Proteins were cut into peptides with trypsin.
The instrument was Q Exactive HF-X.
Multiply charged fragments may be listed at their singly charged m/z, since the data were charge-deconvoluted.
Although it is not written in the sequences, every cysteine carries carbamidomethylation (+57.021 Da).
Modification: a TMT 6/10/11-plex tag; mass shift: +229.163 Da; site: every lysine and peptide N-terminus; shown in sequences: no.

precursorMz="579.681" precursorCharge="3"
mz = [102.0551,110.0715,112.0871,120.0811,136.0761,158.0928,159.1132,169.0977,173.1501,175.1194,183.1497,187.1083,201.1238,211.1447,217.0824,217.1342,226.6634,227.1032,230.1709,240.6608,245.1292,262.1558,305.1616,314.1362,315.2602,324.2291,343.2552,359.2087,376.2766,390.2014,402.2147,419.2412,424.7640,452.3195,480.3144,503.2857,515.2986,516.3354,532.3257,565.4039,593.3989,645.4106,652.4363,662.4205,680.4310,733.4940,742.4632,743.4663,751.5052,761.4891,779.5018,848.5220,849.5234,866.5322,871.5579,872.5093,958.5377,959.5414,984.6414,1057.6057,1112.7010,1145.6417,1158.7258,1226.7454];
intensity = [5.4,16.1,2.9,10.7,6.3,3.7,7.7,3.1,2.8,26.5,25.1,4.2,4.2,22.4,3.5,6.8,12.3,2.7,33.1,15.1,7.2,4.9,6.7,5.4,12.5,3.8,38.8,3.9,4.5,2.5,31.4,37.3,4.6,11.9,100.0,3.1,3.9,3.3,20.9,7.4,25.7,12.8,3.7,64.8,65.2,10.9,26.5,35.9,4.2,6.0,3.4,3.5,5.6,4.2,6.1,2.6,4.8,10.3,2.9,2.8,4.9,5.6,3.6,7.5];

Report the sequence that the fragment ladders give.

For precursor m/z 579.681 and charge 3+: neutral mass 1736.021 Da.

Start at 19.018 (water plus a proton) and follow the y series from the C-terminus:
y1 175.1194: +156.1016 = R
y3 419.2412: +244.1218 = a gap, perhaps F + P, or L/I + M
y4 532.3257: +113.0845 = L/I
y5 645.4106: +113.0849 = L/I
y6 742.4632: +97.0526 = P
y8 958.5377: +216.0745 = a gap, perhaps D + T, or E + S
y9 1057.6057: +99.0680 = V
From the last y ion to the intact peptide (MH+): 679.42 = an unresolved gap

Series: b; read from: N-terminus; start: a proton (1.007):
b1 343.2552: +342.2479 = L/I with the terminal +229.16
b2 480.3144: +137.0592 = H
b3 593.3989: +113.0845 = L/I
b4 680.4310: +87.0321 = S
b5 779.5018: +99.0708 = V
b6 866.5322: +87.0304 = S

Across the two ladders, b 866.5322 to the complement of y 742.4632: 129.04 = E

What the steps support is LHLSVSEPLL(244.1218 Da)R; they leave the rest open. Mass does not tell L from I, so L stands for either.

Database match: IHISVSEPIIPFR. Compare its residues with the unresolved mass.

- PF: calculated 244.121, observed 244.1218
Whole peptide: calculated 1736.019 Da, measured 1736.021.

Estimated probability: 0.99
Fragment assignments: 175.12 y1 | 419.24 y3 | 532.33 y4 | 645.41 y5 | 742.46 y6 | 958.54 y8 | 1057.61 y9 | 343.26 b1 | 480.31 b2 | 240.66 b2^2+ | 593.40 b3 | 680.43 b4 | 779.50 b5 | 866.53 b6 | 158.09 y1-NH3 | 305.16 y2-NH3 | 402.21 y3-NH3 | 515.30 y4-NH3 | 662.42 b4-H2O | 761.49 b5-H2O | 848.52 b6-H2O | 424.76 b6-H2O^2+ | 315.26 a1 | 452.32 a2 | 565.40 a3 | 652.44 a4 | 751.51 a5 | 159.11 internal SV-CO | 169.10 internal SV-H2O | 183.15 internal PI-CO | 187.11 internal SV | 201.12 internal IS | 211.14 internal PI | 217.08 internal SE | 217.13 internal PF-CO | 227.10 internal EP | 245.13 internal PF | 314.14 internal SEP | 324.23 internal PII | 102.06 immonium E | 110.07 immonium H | 112.09 immonium R-NH3 | 120.08 immonium F | 230.17 tag ion